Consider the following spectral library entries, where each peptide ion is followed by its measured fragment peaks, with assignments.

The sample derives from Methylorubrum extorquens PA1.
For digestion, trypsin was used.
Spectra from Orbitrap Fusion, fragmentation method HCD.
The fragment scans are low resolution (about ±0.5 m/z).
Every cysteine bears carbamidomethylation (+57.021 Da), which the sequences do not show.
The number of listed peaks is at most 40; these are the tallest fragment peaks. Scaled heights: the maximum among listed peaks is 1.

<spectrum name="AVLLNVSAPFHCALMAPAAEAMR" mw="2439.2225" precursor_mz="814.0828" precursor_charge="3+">
<productMz>171.16 172.07 227.15 239.30 284.27 341.25 373.49 412.43 480.46 494.30 511.60 577.41 610.52 633.09 648.85 698.02 715.10 719.32 720.25 726.65 736.39 745.45 746.56 775.51 837.26 837.99 872.45 916.36 917.18 922.47 924.11 947.51 948.21 949.26 965.72 966.49 1022.75 1070.98 1242.57 1291.67</productMz>
<abundance>0.41 0.17 0.16 0.19 1.00 0.22 0.52 0.18 0.16 0.29 0.16 0.25 0.35 0.19 0.16 0.15 0.33 0.22 0.26 0.28 0.18 0.87 0.17 0.34 0.23 0.30 0.22 0.52 0.19 0.26 0.24 0.15 0.31 0.22 0.55 0.16 0.29 0.17 0.18 0.15</abundance>
<ann>"b2" "" "" "" "b3" "" "y7(2+)" "" "" "b5-NH3" "" "y5" "b6" "" "" "" "y13(2+)" "" "" "" "" "y7" "y7 13C" "" "y15(2+)" "" "y16(2+)" "y17(2+)" "" "" "" "y9" "" "" "y18(2+)" "" "y19(2+)" "" "" "y12"</ann>
</spectrum>
Probability correct: 99%

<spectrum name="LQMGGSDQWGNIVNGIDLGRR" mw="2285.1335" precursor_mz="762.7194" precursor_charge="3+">
<productMz>131.09 175.05 208.11 225.14 242.20 243.20 250.98 373.37 441.22 450.95 465.70 500.40 501.55 513.28 535.60 542.39 569.61 610.73 614.32 638.76 642.42 665.39 719.20 734.06 735.61 750.90 757.28 799.73 857.61 868.72 886.40 900.48 929.13 957.78 958.61 961.60 1015.08 1023.33 1024.14 1079.12</productMz>
<abundance>0.38 0.07 0.06 0.15 0.60 0.08 0.05 0.07 0.05 0.04 0.06 0.04 0.06 0.06 0.07 0.06 0.05 0.04 0.06 0.05 0.04 0.08 0.12 0.05 0.20 0.06 0.07 0.14 0.05 0.04 0.05 0.07 0.07 0.67 0.09 0.04 0.05 1.00 0.18 0.09</abundance>
<ann>"" "y1" "" "b2-NH3" "b2" "" "" "b3" "" "y8(2+)" "" "y9(2+)" "y4" "" "" "" "" "" "" "" "y12(2+)" "" "y20-H2O(3+)" "" "y13(2+)" "b14(2+)" "" "y14(2+)" "" "" "" "" "y17(2+)" "y18(2+)" "" "" "" "y19(2+)" "" ""</ann>
</spectrum>
Probability correct: 99%

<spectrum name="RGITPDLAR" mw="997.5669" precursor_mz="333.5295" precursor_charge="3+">
<productMz>120.11 129.17 130.09 136.05 147.16 157.11 157.99 169.11 175.19 199.15 213.13 214.18 229.04 231.21 240.16 246.09 251.15 277.28 280.24 286.15 288.25 299.27 300.32 302.07 319.10 327.23 351.49 356.20 359.23 360.40 383.22 384.28 400.36 410.32 428.39 474.37 475.37 530.40 571.44 572.41</productMz>
<abundance>0.23 0.44 0.35 0.20 0.19 0.21 0.24 0.21 0.84 0.16 0.29 0.22 0.33 0.17 0.17 0.30 0.17 0.17 0.15 0.18 0.17 1.00 0.20 0.20 0.18 0.59 0.15 0.20 0.87 0.24 0.19 0.53 0.36 0.22 0.33 0.66 0.23 0.15 0.39 0.16</abundance>
<ann>"" "a1" "" "" "" "y1-H2O" "" "" "y1" "" "" "" "" "" "" "y2" "" "" "" "y5(2+)" "" "a3" "" "" "" "b3" "" "" "y3" "y3 13C" "" "" "" "" "b4" "y4" "y4 13C" "" "y5" "y5 13C"</ann>
</spectrum>
Probability correct: 99%

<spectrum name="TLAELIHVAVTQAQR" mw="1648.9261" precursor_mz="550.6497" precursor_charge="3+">
<productMz>143.14 175.14 187.11 188.00 201.20 215.14 237.14 251.33 314.29 374.27 426.20 449.46 502.38 505.43 522.42 536.50 561.95 564.41 603.48 605.35 635.54 645.44 663.39 664.70 674.11 683.14 702.55 703.45 709.69 718.75 719.76 734.37 760.83 773.58 774.54 775.44 872.67 873.58 1009.79 1010.72</productMz>
<abundance>0.04 0.04 1.00 0.04 0.04 0.21 0.04 0.03 0.12 0.07 0.04 0.03 0.06 0.21 0.04 0.05 0.05 0.11 0.10 0.04 0.07 0.04 0.11 0.03 0.05 0.16 0.09 0.03 0.03 0.77 0.07 0.06 0.03 0.32 0.08 0.05 0.10 0.09 0.10 0.05</abundance>
<ann>"" "y1" "" "" "" "b2" "" "" "" "y3" "" "" "y4" "y9(2+)" "" "" "y10(2+)" "" "y5" "" "" "" "" "" "y12-H2O(2+)" "y12(2+)" "y6" "y6 13C" "y13-H2O(2+)" "y13(2+)" "" "" "" "y7" "y7 13C" "" "y8" "" "y9" "y9 13C"</ann>
</spectrum>
Probability correct: 99%

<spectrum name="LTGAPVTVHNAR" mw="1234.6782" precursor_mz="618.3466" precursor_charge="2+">
<productMz>129.13 169.05 175.14 185.23 187.07 197.11 215.01 254.15 272.17 315.27 343.30 447.41 482.58 497.51 503.35 511.53 544.73 558.36 561.56 574.30 580.47 596.26 600.69 601.31 609.06 609.83 612.10 613.11 662.22 671.33 674.48 680.53 697.48 779.50 842.64 893.69 894.73 976.26 1005.54 1021.79</productMz>
<abundance>0.12 0.11 0.23 0.15 0.13 0.14 0.14 0.31 0.24 0.34 0.09 1.00 0.11 0.31 0.10 0.17 0.12 0.15 0.23 0.10 0.09 0.10 0.14 0.13 0.35 0.13 0.13 0.09 0.10 0.10 0.09 0.18 0.41 0.09 0.11 0.80 0.12 0.12 0.09 0.24</abundance>
<ann>"" "" "y1" "" "a2" "b2-H2O" "b2" "b3-H2O" "b3" "a4" "b4" "y8(2+)" "" "y4" "" "y10(2+)" "" "" "" "" "" "y5" "" "" "prec-H2O(2+)" "" "" "" "" "" "" "y6-NH3" "y6" "y7-NH3" "" "y8" "y8 13C" "" "" "y10"</ann>
</spectrum>
Probability correct: 99%